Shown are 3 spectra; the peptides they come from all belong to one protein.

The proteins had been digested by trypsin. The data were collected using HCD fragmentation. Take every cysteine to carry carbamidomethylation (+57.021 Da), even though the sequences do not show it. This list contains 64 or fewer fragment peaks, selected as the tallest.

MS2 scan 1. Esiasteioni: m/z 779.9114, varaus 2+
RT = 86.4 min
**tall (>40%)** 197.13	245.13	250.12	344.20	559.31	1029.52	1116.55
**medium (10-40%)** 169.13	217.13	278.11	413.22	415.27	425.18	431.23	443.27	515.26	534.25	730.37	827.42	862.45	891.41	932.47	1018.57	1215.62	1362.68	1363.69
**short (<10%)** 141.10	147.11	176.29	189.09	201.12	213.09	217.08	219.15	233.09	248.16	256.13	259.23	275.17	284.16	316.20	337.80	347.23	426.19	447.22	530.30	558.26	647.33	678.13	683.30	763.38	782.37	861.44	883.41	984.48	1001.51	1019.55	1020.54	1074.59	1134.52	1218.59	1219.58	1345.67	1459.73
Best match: VPFVSPASTNPDVTK, probability 99%
Peak labels: 147.11 y1+; 169.13 a2+; 189.09 ST internal; 197.13 b2+; 201.12 VT internal; 213.09 PD internal; 217.13 PF-CO internal; 245.13 PF internal; 248.16 y2+; 256.13 SPA internal; 284.16 VSP internal; 316.20 a3+; 344.20 b3+; 347.23 y3+; 415.27 a4+; 431.23 y8++; 443.27 b4+; 515.26 y10++; 530.30 b5+; 559.31 y5+; 730.37 y14++; 861.44 y8+; 932.47 y9+; 1029.52 y10+; 1116.55 y11+; 1215.62 y12+; 1345.67 y13-NH3+; 1362.68 y13+; 1459.73 y14+

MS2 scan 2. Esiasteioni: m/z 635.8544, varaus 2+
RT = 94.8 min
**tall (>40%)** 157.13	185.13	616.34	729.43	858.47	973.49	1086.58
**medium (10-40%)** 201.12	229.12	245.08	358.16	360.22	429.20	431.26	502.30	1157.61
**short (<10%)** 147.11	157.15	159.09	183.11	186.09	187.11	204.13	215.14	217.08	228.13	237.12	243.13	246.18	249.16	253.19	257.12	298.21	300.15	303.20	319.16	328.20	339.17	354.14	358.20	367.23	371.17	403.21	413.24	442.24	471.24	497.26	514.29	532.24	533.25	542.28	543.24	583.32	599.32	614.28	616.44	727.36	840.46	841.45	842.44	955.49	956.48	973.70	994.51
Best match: LALDEINAAGGVK, probability 99%
Peak labels: 147.11 y1+; 157.13 a2+; 185.13 b2+; 186.09 NA internal; 201.12 LD-CO internal; 215.14 EI-CO internal; 217.08 DE-CO internal; 228.13 IN internal; 229.12 LD internal; 243.13 EI internal; 245.08 DE internal; 246.18 y2+; 257.12 NAA internal; 298.21 b3+; 300.15 ALD internal; 303.20 y3+; 358.16 LDE internal; 360.22 y4+; 413.24 b4+; 429.20 ALDE internal; 431.26 y5+; 471.24 LDEI internal; 502.30 y6+; 542.28 b5+; 599.32 y7-NH3+; 616.34 y7+; 729.43 y8+; 858.47 y9+; 955.49 y10-H2O+; 956.48 y10-NH3+; 973.49 y10+; 1086.58 y11+; 1157.61 y12+

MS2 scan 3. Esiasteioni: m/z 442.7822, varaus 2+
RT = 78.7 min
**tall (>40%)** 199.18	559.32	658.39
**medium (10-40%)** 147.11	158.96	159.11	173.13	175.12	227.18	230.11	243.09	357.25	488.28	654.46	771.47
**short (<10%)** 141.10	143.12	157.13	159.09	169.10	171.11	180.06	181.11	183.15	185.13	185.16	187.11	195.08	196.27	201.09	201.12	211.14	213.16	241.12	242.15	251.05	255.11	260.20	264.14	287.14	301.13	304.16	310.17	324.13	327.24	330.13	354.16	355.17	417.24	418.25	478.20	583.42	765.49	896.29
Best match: ILVAAIER, probability 99%
Peak labels: 143.12 VA-CO internal; 157.13 AI-CO internal; 171.11 VA internal; 175.12 y1+; 185.13 AI internal; 185.16 LV-CO internal; 199.18 a2+; 213.16 LV internal; 227.18 b2+; 242.15 VAA internal; 287.14 y2-NH3+; 304.16 y2+; 417.24 y3+; 488.28 y4+; 559.32 y5+; 658.39 y6+; 771.47 y7+

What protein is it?
Ethanolamine utilization protein EutJ (B9G79_02545, A0A1Z3N4X3, Bdellovibrio bacteriovorus).

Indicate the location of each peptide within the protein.
LALDEINAAGGVK (50-62), VPFVSPASTNPDVTK (117-131), ILVAAIER (310-317).

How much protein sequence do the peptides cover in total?
36 of 373 residues, which is 10%.